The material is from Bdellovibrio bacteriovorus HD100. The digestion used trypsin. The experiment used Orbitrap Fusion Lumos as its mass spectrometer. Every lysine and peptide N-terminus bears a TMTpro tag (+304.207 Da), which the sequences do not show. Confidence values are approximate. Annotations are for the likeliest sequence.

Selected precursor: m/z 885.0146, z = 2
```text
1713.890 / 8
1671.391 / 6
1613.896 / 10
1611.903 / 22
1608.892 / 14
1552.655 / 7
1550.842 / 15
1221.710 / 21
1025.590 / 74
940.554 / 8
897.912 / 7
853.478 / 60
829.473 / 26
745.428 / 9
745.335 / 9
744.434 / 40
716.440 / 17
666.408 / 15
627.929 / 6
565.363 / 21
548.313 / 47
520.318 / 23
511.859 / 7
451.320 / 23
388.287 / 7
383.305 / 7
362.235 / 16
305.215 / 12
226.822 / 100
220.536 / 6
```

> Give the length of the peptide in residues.
A total of 10 residues.

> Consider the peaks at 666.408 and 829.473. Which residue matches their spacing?
Observed difference: 163.065. Matching residue: tyrosine (Y). Residue mass: 163.063.

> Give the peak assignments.
305.215	intact tag
362.235	b1
451.320	y1
520.318	a2
548.313	b2
565.363	y2
666.408	y3
716.440	a4
744.434	b4
829.473	y4
940.554	b6
1025.590	y6
1221.710	y8

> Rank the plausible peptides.
GWPVPVYTNK (99%)

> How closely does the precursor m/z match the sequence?
Theoretical m/z = 885.0157, thus error = -1.3 ppm.